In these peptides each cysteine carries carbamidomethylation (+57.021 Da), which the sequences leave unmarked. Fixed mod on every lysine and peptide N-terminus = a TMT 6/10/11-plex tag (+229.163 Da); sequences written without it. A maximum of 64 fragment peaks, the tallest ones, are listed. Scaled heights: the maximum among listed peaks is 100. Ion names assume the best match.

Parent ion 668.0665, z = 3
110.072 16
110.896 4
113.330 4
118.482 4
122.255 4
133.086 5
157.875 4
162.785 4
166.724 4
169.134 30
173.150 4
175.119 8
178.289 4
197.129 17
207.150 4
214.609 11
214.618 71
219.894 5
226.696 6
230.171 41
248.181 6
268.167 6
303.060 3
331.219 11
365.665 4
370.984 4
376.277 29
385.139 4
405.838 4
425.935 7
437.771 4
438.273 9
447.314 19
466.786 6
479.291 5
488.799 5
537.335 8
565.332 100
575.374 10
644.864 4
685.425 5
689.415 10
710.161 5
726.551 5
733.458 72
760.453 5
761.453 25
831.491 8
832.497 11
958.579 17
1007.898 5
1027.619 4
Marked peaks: y1 376.277, y2 447.314, y3 575.374, y4 689.415, y5 760.453, y6 831.491, y8 1027.619, b1 331.219, b3 565.332, b5 761.453, b6^2 437.771, b7-18^2 479.291, a3 537.335, a5 733.458, int. PVA 268.167, Imm-H 110.072, whole tag 230.171
Peptide candidates:
  TPHPVLTPVAANQAK (confidence 99%)
Modified residues: only the fixed ones
Molecular formula: C85[13C]8H154N22[15N]2O24
Calculated monoisotopic mass: 2001.1777 Da
Precursor error: -0.0 ppm
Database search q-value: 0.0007
Organism: Homo sapiens
Precursor neutral mass: 2001.178 Da

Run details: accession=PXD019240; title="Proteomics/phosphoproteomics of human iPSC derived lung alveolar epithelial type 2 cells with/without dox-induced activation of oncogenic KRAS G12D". The sample originates from Homo sapiens. Recorded for this sample: strain: iPSC line with NKX2-1 GFP and SFTPC tdTomato reporters; material: iPSC-derived alveolar epithelial type 2 cells; genotype: doxycycline-inducible KRAS G12D in AAVS1; extract: whole proteome; tmt mix: doxycycline vs vehicle. Proteins were subjected to digestion with trypsin. Acquired on Q Exactive HF-X. Charge deconvolution was applied to those fragments whose charge was readable.